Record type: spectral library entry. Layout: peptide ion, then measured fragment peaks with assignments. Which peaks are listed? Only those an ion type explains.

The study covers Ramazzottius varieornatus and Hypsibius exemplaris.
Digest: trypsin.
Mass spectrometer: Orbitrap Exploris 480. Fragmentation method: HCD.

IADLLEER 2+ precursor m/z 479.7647
157.1333	48	a2
158.0934	3	y1-NH3
175.1192	13	y1
185.1285	28	b2
201.1236	6	int DL-CO
229.1202	4	int DL
287.1356	3	y2-NH3
300.1556	22	b3
304.1612	17	y2
413.2365	2	b4
433.2008	13	y3
546.2870	27	y4
659.3723	35	y5
774.3997	100	y6
845.4364	77	y7
Confidence: confident, 99%

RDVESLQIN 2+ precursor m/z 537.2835
133.0607	52	y1
246.1451	20	y2
272.1339	5	b2
341.6812	9	b6-H2O++
500.2480	6	b4
569.2644	15	b5-H2O
587.2778	33	b5
672.3688	8	a6
700.3635	38	b6
800.4280	21	a7
828.4221	100	b7
913.5161	24	a8
941.5074	13	b8
Confidence: confident, 99%

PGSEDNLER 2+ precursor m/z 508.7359
127.0869	12	a2
155.0814	18	b2
175.1193	12	y1
242.1130	7	b3
417.2490	4	y3
486.1833	4	b5
499.7341	10	p-H2O++
531.2836	17	y4
646.3175	16	y5
775.3638	9	y6
862.3901	28	y7
901.3971	5	y8-H2O
902.4033	6	y8-H2O isotope
919.4119	100	y8
Confidence: confident, 99%